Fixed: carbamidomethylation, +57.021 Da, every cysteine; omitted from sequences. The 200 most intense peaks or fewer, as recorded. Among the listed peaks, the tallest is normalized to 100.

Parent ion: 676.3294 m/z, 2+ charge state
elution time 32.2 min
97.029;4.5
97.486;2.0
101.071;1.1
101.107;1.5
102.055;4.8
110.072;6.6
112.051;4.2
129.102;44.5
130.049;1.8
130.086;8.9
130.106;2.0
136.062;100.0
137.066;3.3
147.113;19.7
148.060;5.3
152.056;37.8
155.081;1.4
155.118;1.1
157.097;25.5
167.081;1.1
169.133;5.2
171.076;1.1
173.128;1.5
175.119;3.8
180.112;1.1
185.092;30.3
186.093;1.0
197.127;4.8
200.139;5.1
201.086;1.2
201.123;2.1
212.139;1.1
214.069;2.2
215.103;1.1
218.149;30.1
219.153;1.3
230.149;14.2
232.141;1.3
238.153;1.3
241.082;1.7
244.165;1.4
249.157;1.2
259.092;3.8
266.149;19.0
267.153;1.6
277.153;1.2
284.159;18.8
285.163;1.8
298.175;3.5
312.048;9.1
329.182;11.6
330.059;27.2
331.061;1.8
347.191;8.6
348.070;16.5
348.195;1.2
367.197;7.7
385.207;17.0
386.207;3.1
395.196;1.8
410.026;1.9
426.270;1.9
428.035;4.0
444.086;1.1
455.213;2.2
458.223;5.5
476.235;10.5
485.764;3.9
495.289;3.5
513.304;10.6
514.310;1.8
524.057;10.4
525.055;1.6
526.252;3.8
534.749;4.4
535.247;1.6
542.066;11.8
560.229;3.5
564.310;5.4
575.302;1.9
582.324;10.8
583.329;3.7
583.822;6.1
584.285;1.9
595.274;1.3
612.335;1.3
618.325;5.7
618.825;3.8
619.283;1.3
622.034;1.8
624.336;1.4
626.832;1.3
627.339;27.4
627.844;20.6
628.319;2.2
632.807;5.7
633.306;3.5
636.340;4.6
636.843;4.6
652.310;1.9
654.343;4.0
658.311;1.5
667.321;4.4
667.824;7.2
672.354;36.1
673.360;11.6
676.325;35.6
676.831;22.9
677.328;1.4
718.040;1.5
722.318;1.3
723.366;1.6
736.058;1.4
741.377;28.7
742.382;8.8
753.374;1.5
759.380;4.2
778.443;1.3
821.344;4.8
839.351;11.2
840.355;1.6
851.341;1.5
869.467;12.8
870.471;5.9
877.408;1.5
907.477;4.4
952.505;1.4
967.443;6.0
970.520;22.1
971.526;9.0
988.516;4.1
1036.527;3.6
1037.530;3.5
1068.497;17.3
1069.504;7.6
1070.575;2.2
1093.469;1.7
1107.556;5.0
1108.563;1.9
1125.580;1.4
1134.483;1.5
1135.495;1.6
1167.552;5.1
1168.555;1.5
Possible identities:
#1 SPVTKS[Phospho]PVEEAK - 0.99
Monoisotopic mass: 1350.6432 Da | Error: +0.8 ppm | Share of listed intensity explained: 67% | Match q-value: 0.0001 | Measured neutral mass: 1350.644 Da | Residues the ladder does not order: none
Peaks accounted for: 129.102 -> y1-H2O; 672.354 -> y6; 676.325 -> precursor++; 185.092 -> b2; 218.149 -> y2; 741.377 -> y7-H3PO4; 627.339 -> precursor-H3PO4++; 157.097 -> a2; 676.831 -> precursor++ iso1; 970.520 -> y9-H3PO4; 627.844 -> precursor-H3PO4++ iso1; 147.113 -> y1; 266.149 -> b3-H2O; 284.159 -> b3; 1068.497 -> y9; 385.207 -> b4; 230.149 -> int TK; 869.467 -> y8-H3PO4; 673.360 -> y6 iso1; 329.182 -> y3-H2O; 839.351 -> y7; 582.324 -> b6-H3PO4; 513.304 -> b5; 476.235 -> y4; 971.526 -> y9-H3PO4 iso1; 130.086 -> y1-NH3; 742.382 -> y7-H3PO4 iso1; 347.191 -> y3; 367.197 -> b4-H2O; 1069.504 -> y9 iso1; 583.822 -> y11-H3PO4++; 967.443 -> y8; 870.471 -> y8-H3PO4 iso1; 632.807 -> y11++; 458.223 -> y4-H2O; 169.133 -> int PV-CO; 1167.552 -> y10; 200.139 -> y2-H2O; 1107.556 -> b11-H3PO4; 821.344 -> y7-H2O; 102.055 -> E immonium; 197.127 -> int PV; 534.749 -> y9++; 667.321 -> precursor-H2O++; 654.343 -> y6-H2O; 485.764 -> y9-H3PO4++; 526.252 -> int PVEEA; 259.092 -> int EE; 583.329 -> b6-H3PO4 iso1; 1036.527 -> b10-H3PO4; 298.175 -> int PVT; 495.289 -> b5-H2O; 633.306 -> y11++ iso1; 1037.530 -> b10-H3PO4 iso1; 386.207 -> b4 iso1; 455.213 -> int PVEE; 201.123 -> y2-NH3; 130.106 -> y1-H2O iso1; 584.285 -> y10++; 1108.563 -> b11-H3PO4 iso1; 575.302 -> y5; 426.270 -> int PVTK; 514.310 -> b5 iso1; 285.163 -> b3 iso1; 241.082 -> int EE-H2O; 267.153 -> b3-H2O iso1; 535.247 -> y9++ iso1; 840.355 -> y7 iso1; 101.107 -> K immonium; 1168.555 -> y10 iso1; 677.328 -> precursor++ iso2; 778.443 -> b8-H3PO4; 219.153 -> y2 iso1; 201.086 -> int EA; 348.195 -> y3 iso1; 167.081 -> b2-H2O; 212.139 -> int TK-H2O; 186.093 -> b2 iso1

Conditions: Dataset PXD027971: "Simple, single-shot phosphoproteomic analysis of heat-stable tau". The study's record names Macaca mulatta and Rattus norvegicus. The sample: material: dorsolateral prefrontal cortex; time: 7 years of age; age group: young; extract: heat-stable fraction, TiO2 phosphopeptide enrichment. Protease: trypsin. Acquisition instrument: Q Exactive.